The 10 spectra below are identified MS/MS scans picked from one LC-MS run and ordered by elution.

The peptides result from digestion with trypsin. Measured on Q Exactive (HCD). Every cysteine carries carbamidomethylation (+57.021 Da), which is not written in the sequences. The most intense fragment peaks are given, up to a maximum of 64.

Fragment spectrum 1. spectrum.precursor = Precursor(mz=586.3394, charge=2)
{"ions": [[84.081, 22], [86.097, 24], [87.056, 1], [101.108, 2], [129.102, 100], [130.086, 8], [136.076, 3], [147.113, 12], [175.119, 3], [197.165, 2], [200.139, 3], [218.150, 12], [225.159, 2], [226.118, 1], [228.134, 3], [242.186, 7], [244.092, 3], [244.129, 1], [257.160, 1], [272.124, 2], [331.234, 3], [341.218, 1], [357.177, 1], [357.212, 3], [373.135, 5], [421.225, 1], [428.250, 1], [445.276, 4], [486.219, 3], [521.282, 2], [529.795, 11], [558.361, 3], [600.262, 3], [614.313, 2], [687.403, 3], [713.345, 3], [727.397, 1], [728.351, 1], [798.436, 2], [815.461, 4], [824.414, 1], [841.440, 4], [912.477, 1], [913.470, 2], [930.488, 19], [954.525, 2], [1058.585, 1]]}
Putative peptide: LKDQEINIAK (very high, 99%)
Molecular formula: C51H90N14O17 | Share of listed intensity explained: 94% | Measured neutral mass: 1170.664 Da
Labelled peaks: [(84.081, "K-NH3 immonium"), (86.097, "L/I immonium"), (87.056, "N immonium"), (101.108, "K immonium"), (129.102, "y1-H2O"), (130.086, "y1-NH3"), (147.113, "y1"), (200.139, "y2-H2O"), (218.150, "y2"), (225.159, "b2-NH3"), (228.134, "int. IN"), (242.186, "b2"), (244.092, "int. DQ"), (244.129, "int. KD"), (331.234, "y3"), (341.218, "int. INI"), (357.177, "int. EIN"), (357.212, "b3"), (373.135, "int. DQE"), (421.225, "b7^2"), (428.250, "y4-NH3"), (445.276, "y4"), (486.219, "int. DQEI"), (521.282, "y9-NH3^2"), (529.795, "y9^2"), (558.361, "y5"), (614.313, "b5"), (687.403, "y6"), (727.397, "b6"), (798.436, "y7-NH3"), (815.461, "y7"), (824.414, "b7-NH3"), (841.440, "b7"), (912.477, "y8-H2O"), (913.470, "y8-NH3"), (930.488, "y8"), (954.525, "b8"), (1058.585, "y9")]

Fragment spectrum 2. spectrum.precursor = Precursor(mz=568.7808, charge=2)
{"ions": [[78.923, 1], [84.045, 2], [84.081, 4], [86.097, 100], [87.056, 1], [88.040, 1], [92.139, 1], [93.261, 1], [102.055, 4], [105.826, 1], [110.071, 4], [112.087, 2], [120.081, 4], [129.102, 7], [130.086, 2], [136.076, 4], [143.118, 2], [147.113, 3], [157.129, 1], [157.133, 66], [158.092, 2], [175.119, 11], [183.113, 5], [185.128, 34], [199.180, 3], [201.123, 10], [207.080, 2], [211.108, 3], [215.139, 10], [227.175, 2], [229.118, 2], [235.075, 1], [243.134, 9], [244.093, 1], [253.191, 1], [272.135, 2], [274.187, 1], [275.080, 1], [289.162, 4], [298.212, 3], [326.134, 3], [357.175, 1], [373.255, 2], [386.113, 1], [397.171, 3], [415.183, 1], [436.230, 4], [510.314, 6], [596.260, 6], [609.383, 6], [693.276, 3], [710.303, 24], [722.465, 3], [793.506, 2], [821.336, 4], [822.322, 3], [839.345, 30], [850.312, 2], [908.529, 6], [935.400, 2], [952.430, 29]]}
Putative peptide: AIIENCFNR (very high, 99%)
Molecular formula: C48H77N15O15S | Share of listed intensity explained: 80% | Measured neutral mass: 1135.547 Da
Labelled peaks: [(84.045, "E-H2O immonium"), (86.097, "L/I immonium"), (87.056, "N immonium"), (102.055, "E immonium"), (112.087, "R-NH3 immonium"), (120.081, "F immonium"), (157.133, "a2"), (158.092, "y1-NH3"), (175.119, "y1"), (185.128, "b2"), (199.180, "int. II-CO"), (215.139, "int. IE-CO"), (227.175, "int. II"), (243.134, "int. IE"), (244.093, "int. EN"), (272.135, "y2-NH3"), (275.080, "int. NC"), (289.162, "y2"), (298.212, "b3"), (357.175, "int. IEN"), (436.230, "y3"), (596.260, "y4"), (693.276, "y5-NH3"), (710.303, "y5"), (821.336, "y6-H2O"), (822.322, "y6-NH3"), (839.345, "y6"), (935.400, "y7-NH3"), (952.430, "y7")]

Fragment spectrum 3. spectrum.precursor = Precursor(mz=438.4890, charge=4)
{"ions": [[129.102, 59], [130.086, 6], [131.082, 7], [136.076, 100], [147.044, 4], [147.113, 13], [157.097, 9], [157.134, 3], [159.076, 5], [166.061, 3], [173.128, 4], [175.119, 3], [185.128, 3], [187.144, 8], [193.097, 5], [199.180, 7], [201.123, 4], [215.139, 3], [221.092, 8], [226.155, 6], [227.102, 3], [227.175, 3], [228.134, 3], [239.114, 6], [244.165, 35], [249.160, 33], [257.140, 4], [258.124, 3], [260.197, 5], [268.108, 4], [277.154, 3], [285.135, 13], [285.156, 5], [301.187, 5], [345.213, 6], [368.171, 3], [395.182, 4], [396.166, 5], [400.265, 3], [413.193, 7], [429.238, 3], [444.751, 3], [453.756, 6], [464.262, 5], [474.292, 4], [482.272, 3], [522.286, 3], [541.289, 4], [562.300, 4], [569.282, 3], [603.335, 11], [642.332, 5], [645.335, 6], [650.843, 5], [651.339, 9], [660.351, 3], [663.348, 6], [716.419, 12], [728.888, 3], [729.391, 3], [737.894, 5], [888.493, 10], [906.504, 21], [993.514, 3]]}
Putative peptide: LYGVQFHPEVVHTPK (very high, 99%)
Molecular formula: C83H123N21O21 | Share of listed intensity explained: 74% | Measured neutral mass: 1749.927 Da
Labelled peaks: [(129.102, "y1-H2O"), (130.086, "y1-NH3"), (136.076, "Y immonium"), (147.113, "y1"), (157.097, "int. GV"), (193.097, "int. YG-CO"), (221.092, "int. YG"), (226.155, "y2-H2O"), (227.102, "int. PE"), (228.134, "int. VQ"), (239.114, "int. HT"), (244.165, "y2"), (249.160, "a2"), (257.140, "int. FH-CO"), (277.154, "b2"), (285.135, "int. FH"), (285.156, "int. GVQ"), (345.213, "y3"), (413.193, "int. QFH"), (444.751, "y8-H2O^2"), (453.756, "y8^2"), (464.262, "y4-H2O"), (482.272, "y4"), (522.286, "y9^2"), (562.300, "int. PEVVH"), (650.843, "y11-H2O^2"), (651.339, "y11-NH3^2"), (663.348, "int. PEVVHT"), (728.888, "y13-H2O^2"), (729.391, "y13-H2O^2 13C"), (737.894, "y13^2"), (888.493, "y8-H2O"), (906.504, "y8")]

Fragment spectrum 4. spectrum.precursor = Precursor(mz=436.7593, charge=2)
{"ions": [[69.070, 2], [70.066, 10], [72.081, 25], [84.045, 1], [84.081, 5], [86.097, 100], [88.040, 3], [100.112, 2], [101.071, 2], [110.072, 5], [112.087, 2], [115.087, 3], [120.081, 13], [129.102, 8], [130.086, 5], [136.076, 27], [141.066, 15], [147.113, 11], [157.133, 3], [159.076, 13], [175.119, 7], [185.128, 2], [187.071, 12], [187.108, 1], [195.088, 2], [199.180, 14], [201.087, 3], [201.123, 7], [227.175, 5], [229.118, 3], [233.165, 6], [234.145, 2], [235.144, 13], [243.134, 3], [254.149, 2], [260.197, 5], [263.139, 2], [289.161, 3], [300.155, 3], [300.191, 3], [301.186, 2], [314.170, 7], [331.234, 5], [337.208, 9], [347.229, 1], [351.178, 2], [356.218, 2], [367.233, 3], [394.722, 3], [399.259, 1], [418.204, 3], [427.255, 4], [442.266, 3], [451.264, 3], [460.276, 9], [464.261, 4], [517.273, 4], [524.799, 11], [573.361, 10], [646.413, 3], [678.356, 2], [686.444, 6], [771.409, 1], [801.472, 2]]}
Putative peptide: DAIIEAIK (very high, 99%)
Molecular formula: C39H69N9O13 | Share of listed intensity explained: 54% | Measured neutral mass: 871.504 Da
Labelled peaks: [(84.045, "E-H2O immonium"), (84.081, "K-NH3 immonium"), (86.097, "L/I immonium"), (88.040, "a1"), (129.102, "y1-H2O"), (130.086, "y1-NH3"), (147.113, "y1"), (157.133, "int. AI-CO"), (159.076, "a2"), (185.128, "int. AI"), (187.071, "b2"), (199.180, "int. II-CO"), (201.087, "int. EA"), (227.175, "int. II"), (243.134, "int. IE"), (260.197, "y2"), (300.155, "b3"), (314.170, "int. IEA"), (331.234, "y3"), (356.218, "int. IIE"), (427.255, "int. AIIE"), (442.266, "y4-H2O"), (460.276, "y4"), (573.361, "y5"), (686.444, "y6")]

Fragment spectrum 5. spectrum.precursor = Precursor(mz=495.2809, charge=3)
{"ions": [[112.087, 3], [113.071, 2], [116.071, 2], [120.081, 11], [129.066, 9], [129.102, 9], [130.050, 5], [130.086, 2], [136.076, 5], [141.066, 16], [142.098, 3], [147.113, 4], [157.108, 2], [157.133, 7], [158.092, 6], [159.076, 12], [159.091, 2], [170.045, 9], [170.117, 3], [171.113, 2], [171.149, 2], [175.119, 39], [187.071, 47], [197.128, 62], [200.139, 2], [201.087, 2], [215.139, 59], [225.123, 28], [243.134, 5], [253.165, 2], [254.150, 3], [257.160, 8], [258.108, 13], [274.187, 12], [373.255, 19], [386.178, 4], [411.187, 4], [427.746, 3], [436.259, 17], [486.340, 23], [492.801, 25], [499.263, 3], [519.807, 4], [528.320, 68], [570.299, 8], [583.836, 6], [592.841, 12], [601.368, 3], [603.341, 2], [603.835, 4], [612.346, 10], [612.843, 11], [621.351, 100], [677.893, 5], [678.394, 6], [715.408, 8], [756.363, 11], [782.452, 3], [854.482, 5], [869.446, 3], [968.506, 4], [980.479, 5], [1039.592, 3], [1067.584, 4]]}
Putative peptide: ELGEAIRNDLVVR (very high, 99%)
Molecular formula: C63H110N20O21 | Share of listed intensity explained: 74% | Measured neutral mass: 1482.821 Da
Labelled peaks: [(112.087, "R-NH3 immonium"), (157.108, "y1-H2O"), (158.092, "y1-NH3"), (159.076, "int. GE-CO"), (171.113, "int. LG"), (175.119, "y1"), (187.071, "int. GE"), (201.087, "int. EA"), (215.139, "a2"), (225.123, "b2-H2O"), (243.134, "b2"), (257.160, "y2-NH3"), (258.108, "int. GEA"), (274.187, "y2"), (373.255, "y3"), (386.178, "int. RND"), (411.187, "b4-H2O"), (427.746, "y7-NH3^2"), (436.259, "y7^2"), (486.340, "y4"), (492.801, "y8^2"), (499.263, "int. IRND"), (519.807, "y9-NH3^2"), (528.320, "y9^2"), (583.836, "y10-H2O^2"), (592.841, "y10^2"), (601.368, "y5"), (612.346, "y11-H2O^2"), (612.843, "y11-NH3^2"), (621.351, "y11^2"), (677.893, "y12^2"), (678.394, "y12^2 13C"), (715.408, "y6"), (854.482, "y7-NH3"), (980.479, "b9-H2O")]

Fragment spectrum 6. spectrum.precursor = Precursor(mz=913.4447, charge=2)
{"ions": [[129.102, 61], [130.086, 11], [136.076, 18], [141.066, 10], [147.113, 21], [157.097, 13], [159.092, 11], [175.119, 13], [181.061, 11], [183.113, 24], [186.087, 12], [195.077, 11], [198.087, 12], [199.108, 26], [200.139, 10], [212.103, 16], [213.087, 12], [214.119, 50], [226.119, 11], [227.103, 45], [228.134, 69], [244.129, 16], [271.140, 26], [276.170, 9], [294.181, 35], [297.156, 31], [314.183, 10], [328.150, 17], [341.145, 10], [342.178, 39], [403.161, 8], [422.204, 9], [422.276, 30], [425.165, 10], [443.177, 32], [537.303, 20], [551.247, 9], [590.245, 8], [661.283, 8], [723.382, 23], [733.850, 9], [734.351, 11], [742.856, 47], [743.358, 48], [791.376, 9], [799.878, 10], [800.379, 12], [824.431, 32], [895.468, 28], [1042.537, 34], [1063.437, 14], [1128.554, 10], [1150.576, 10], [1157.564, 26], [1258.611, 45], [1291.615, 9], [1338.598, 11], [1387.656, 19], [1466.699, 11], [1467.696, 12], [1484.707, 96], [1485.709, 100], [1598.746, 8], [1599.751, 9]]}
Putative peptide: AGVNPETDFATWDKFK (very high, 99%)
Molecular formula: C84H120N20O26 | Share of listed intensity explained: 83% | Measured neutral mass: 1824.875 Da
Labelled peaks: [(129.102, "y1-H2O"), (130.086, "y1-NH3"), (147.113, "y1"), (157.097, "int. GV"), (159.092, "W immonium"), (199.108, "int. PE-CO"), (200.139, "a3"), (212.103, "int. NP"), (214.119, "int. VN"), (227.103, "int. PE"), (228.134, "b3"), (244.129, "int. DK"), (271.140, "int. GVN"), (276.170, "y2-H2O"), (294.181, "y2"), (314.183, "a4"), (328.150, "int. PET"), (341.145, "int. NPE"), (342.178, "b4"), (403.161, "int. TWD"), (422.204, "b5-NH3"), (422.276, "y3"), (443.177, "int. PETD"), (537.303, "y4"), (551.247, "b6-NH3"), (590.245, "int. PETDF"), (661.283, "int. PETDFA"), (723.382, "y5"), (733.850, "y12-H2O^2"), (734.351, "y12-H2O^2 13C"), (742.856, "y12^2"), (743.358, "y12^2 13C"), (799.878, "y13^2"), (800.379, "y13^2 13C"), (824.431, "y6"), (895.468, "y7"), (1042.537, "y8"), (1157.564, "y9"), (1258.611, "y10"), (1387.656, "y11"), (1466.699, "y12-H2O"), (1467.696, "y12-H2O 13C"), (1484.707, "y12"), (1485.709, "y12 13C"), (1598.746, "y13"), (1599.751, "y13 13C")]

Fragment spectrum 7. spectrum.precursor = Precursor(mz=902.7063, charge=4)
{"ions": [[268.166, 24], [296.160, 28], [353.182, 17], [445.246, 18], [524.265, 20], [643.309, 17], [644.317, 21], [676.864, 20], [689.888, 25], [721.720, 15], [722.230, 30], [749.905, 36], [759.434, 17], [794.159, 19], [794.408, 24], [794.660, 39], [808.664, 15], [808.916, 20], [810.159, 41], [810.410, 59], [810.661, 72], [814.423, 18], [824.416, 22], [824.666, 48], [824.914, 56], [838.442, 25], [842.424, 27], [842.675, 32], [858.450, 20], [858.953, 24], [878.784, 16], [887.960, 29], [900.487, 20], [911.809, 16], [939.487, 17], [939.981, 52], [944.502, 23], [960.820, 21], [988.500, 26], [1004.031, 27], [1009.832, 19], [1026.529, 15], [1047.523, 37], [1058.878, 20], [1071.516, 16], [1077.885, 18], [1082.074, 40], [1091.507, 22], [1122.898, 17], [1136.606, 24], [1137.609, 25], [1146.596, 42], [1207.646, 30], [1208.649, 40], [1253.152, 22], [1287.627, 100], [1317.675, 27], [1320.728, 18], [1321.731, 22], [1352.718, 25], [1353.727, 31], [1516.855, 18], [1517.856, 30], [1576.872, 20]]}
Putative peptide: EIAGPLM[Oxidation]M[Oxidation]VENVEGVKYNELVEIETASGEIRR (high, 90%)
Molecular formula: C154H255N41O54S2 | Share of listed intensity explained: 33% | Measured neutral mass: 3606.796 Da
Labelled peaks: [(268.166, "int. GPL"), (296.160, "b3-H2O"), (353.182, "b4-H2O"), (445.246, "y8^2"), (721.720, "y19^3"), (824.416, "y29^4"), (824.666, "y29^4 13C"), (824.914, "y29^4 13C2"), (858.450, "y15^2"), (858.953, "y15^2 13C"), (878.784, "y23^3"), (911.809, "y24^3"), (939.981, "y16^2"), (960.820, "y25^3"), (1004.031, "y17^2"), (1009.832, "y26^3"), (1047.523, "y27^3"), (1082.074, "y19^2"), (1146.596, "y20^2"), (1253.152, "y22^2"), (1317.675, "y23^2")]

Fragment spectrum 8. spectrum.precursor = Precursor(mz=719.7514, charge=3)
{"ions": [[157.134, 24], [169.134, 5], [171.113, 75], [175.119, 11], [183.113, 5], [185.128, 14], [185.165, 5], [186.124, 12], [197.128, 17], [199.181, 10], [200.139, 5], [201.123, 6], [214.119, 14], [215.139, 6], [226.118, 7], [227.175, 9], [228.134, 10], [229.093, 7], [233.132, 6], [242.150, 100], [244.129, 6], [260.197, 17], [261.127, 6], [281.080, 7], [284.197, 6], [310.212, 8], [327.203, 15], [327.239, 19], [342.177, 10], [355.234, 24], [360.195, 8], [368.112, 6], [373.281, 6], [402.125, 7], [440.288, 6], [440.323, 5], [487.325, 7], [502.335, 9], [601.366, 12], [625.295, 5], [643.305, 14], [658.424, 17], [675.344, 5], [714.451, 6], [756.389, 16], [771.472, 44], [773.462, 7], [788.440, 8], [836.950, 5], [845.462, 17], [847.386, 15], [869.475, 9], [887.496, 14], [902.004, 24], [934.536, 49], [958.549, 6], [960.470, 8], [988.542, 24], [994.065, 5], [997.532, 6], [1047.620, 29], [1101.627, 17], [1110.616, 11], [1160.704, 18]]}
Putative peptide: GLAILNGDDKLLYGLNNLLK (very high, 99%)
Molecular formula: C98H165N25O29 | Share of listed intensity explained: 65% | Measured neutral mass: 2156.232 Da
Labelled peaks: [(157.134, "int. LA-CO"), (171.113, "b2"), (185.128, "int. LA"), (199.181, "int. IL-CO"), (200.139, "int. LN-CO"), (227.175, "int. IL"), (228.134, "int. LN"), (229.093, "int. NN"), (242.150, "b3"), (244.129, "int. DK"), (260.197, "y2"), (327.239, "a4"), (342.177, "int. LNN"), (355.234, "b4"), (373.281, "y3"), (402.125, "int. NGDD"), (487.325, "y4"), (601.366, "y5"), (714.451, "y6"), (771.472, "y7"), (788.440, "y14^2"), (836.950, "y15-NH3^2"), (845.462, "y15^2"), (902.004, "y16^2"), (934.536, "y8"), (958.549, "y17^2"), (994.065, "y18^2"), (997.532, "b10"), (1047.620, "y9"), (1110.616, "b11"), (1160.704, "y10")]

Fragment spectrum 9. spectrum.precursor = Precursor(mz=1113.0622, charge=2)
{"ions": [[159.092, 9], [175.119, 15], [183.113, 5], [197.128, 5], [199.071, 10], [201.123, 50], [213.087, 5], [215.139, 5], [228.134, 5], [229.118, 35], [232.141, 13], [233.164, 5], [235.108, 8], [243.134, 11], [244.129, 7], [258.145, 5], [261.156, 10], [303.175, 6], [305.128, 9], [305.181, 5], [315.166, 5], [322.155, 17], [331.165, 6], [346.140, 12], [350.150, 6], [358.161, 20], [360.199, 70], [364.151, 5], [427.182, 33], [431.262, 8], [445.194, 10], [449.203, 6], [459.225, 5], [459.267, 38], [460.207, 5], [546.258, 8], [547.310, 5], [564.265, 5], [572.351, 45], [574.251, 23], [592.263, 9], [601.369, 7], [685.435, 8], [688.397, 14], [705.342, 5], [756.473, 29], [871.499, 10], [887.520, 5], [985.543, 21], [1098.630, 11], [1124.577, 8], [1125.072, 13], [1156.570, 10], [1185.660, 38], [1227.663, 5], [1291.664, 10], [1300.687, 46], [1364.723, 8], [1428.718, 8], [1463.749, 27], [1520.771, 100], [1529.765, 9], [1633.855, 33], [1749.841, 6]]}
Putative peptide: DIESFLGYDSLNDAIIVGAGR (very high, 99%)
Molecular formula: C98H153N25O34 | Share of listed intensity explained: 76% | Measured neutral mass: 2224.110 Da
Labelled peaks: [(175.119, "y1"), (201.123, "a2"), (215.139, "int. IE-CO"), (228.134, "int. LN"), (229.118, "b2"), (232.141, "y2"), (235.108, "int. SF"), (243.134, "int. IE"), (303.175, "y3"), (315.166, "int. SLN"), (346.140, "int. ESF-H2O"), (358.161, "b3"), (360.199, "y4"), (364.151, "int. ESF"), (427.182, "b4-H2O"), (445.194, "b4"), (449.203, "int. LGYD"), (459.267, "y5"), (564.265, "a5"), (572.351, "y6"), (574.251, "b5-H2O"), (592.263, "b5"), (685.435, "y7"), (705.342, "b6"), (756.473, "y8"), (871.499, "y9"), (985.543, "y10"), (1098.630, "y11"), (1185.660, "y12"), (1300.687, "y13"), (1463.749, "y14"), (1520.771, "y15"), (1633.855, "y16")]

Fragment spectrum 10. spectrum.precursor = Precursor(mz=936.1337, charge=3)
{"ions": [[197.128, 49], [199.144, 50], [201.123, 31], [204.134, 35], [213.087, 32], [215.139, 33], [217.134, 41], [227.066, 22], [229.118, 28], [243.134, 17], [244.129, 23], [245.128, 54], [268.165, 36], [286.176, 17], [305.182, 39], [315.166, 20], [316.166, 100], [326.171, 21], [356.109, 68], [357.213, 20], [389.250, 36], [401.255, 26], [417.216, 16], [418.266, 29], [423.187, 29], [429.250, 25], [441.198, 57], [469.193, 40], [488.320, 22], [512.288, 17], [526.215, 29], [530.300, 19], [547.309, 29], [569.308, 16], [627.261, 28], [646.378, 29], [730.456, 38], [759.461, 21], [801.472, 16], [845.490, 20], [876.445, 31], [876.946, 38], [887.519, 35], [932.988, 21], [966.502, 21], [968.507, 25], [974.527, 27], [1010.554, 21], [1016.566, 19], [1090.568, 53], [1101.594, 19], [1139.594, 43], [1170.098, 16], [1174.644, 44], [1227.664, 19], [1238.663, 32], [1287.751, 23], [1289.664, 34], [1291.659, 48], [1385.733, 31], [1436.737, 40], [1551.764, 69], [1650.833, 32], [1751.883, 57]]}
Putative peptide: [Gln->pyro-Glu]-QDEIGTPFAVTIDFDSLEDNKVTIR (very high, 99%)
Molecular formula: C124H192N30O44 | Share of listed intensity explained: 38% | Measured neutral mass: 2805.379 Da
Labelled peaks: [(227.066, "b2"), (316.166, "int. PFA"), (356.109, "b3"), (389.250, "y3"), (417.216, "int. TPFA"), (441.198, "a4"), (469.193, "b4"), (488.320, "y4"), (526.215, "b5"), (627.261, "b6"), (730.456, "y6"), (845.490, "y7"), (932.988, "y16^2"), (968.507, "y17^2"), (974.527, "y8"), (1090.568, "y19^2"), (1174.644, "y10"), (1289.664, "y11"), (1436.737, "y12"), (1551.764, "y13")]